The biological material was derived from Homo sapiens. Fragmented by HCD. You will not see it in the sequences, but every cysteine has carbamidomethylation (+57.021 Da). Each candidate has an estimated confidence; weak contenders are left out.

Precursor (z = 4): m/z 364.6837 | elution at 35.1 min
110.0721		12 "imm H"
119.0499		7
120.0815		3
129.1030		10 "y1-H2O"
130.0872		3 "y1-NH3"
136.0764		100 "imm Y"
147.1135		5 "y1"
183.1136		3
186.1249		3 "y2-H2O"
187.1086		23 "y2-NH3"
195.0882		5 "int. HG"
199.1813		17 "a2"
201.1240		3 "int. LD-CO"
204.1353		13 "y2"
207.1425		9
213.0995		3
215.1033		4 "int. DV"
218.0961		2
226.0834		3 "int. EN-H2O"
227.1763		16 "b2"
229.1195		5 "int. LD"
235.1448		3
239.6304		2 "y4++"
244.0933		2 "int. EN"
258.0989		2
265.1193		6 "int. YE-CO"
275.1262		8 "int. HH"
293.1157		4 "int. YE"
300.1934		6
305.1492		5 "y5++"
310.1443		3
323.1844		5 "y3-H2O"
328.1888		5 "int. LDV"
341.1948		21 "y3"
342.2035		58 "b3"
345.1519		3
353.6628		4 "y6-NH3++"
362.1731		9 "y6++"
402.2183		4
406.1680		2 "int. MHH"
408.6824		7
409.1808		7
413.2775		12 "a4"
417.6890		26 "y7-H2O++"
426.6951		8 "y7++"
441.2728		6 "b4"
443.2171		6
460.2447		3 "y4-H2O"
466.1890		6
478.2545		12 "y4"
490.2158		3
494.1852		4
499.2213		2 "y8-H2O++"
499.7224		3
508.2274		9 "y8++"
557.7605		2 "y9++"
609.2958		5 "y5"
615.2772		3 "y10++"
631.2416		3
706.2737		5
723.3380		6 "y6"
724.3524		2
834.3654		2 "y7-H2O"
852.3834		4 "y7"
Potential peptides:
- ILDVYENMHHGK (prob. 99%)
Modified residues: none
Molecular formula: C64H98N18O19S
Theoretical neutral mass: 1454.6976 Da
Explained intensity: 83%
Bonds covered: 10 of 11
From protein: MAP kinase-activated protein kinase 3 (MAPKAPK3, Q16644)
Protein's organism: Homo sapiens
Stretches of unproven order: none